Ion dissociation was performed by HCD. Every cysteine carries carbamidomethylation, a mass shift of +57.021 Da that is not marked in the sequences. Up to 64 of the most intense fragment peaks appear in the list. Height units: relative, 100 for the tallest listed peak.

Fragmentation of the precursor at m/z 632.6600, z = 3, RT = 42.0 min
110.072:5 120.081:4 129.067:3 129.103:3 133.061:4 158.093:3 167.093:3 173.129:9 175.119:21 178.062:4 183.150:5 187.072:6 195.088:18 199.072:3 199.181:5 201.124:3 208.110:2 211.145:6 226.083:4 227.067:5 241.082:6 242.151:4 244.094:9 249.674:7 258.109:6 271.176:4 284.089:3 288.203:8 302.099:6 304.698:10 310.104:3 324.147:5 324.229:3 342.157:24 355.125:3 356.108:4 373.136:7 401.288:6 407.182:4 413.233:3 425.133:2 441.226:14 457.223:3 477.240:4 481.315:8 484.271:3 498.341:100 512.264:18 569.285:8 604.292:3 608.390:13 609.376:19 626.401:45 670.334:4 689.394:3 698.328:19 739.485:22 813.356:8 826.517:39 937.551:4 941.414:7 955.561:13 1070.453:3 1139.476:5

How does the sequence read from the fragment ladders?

A neutral mass of 1894.958 Da follows from the precursor at m/z 632.6600 with charge 3+.

The y series is read from the C-terminus and starts from water plus a proton (19.018):
y1 175.119: +156.101 = R
y2 288.203: +113.084 = L/I
y3 401.288: +113.085 = L/I
y4 498.341: +97.053 = P
y5 626.401: +128.060 = Q
y6 739.485: +113.084 = L/I
y7 826.517: +87.032 = S
y8 955.561: +129.044 = E
Last y ion to MH+: 940.40 = an unread stretch

b-ion series, N-terminus onward, starting at 1.007 (a proton):
b2 195.088: +194.081 = maybe G + H; order not shown
b3 342.157: +147.069 = F
b4 441.226: +99.069 = V
b5 512.264: +71.038 = A
b6 569.285: +57.021 = G
b7 698.328: +129.043 = E
b8 813.356: +115.028 = D
b9 941.414: +128.058 = Q
b10 1070.453: +129.039 = E

Result: <194.081>FVAGEDQESLQPLLR, incomplete where a mass is shown. L is written for L/I.

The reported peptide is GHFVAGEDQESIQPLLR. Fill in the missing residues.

GH accounts for the 194.081 gap (calc. 194.080).
The peptide's calculated mass is 1894.954 Da.

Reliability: high
Labelled peaks: immonium H at 110.072, immonium F at 120.081, AG internal at 129.067, y1-NH3 at 158.093, a2 at 167.093, SI-CO internal at 173.129, y1 at 175.119, PL-CO internal at 183.150, GE internal at 187.072, b2 at 195.088, SI internal at 201.124, PL internal at 211.145, IQ internal at 242.151, DQ internal at 244.094, y4 2+ at 249.674, QE internal at 258.109, y2-NH3 at 271.176, GED-H2O internal at 284.089, y2 at 288.203, GED internal at 302.099, b3-H2O at 324.147, PLL internal at 324.229, b3 at 342.157, EDQ-H2O internal at 355.125, EDQ internal at 373.136, y3 at 401.288, b8 2+ at 407.182, a4 at 413.233, b4 at 441.226, y4-NH3 at 481.315, a5 at 484.271, y4 at 498.341, b5 at 512.264, b6 at 569.285, y5-NH3 at 609.376, y5 at 626.401, a7 at 670.334, b7 at 698.328, y6 at 739.485, b8 at 813.356, y7 at 826.517, y8-H2O at 937.551, b9 at 941.414, y8 at 955.561, b10 at 1070.453, b11-H2O at 1139.476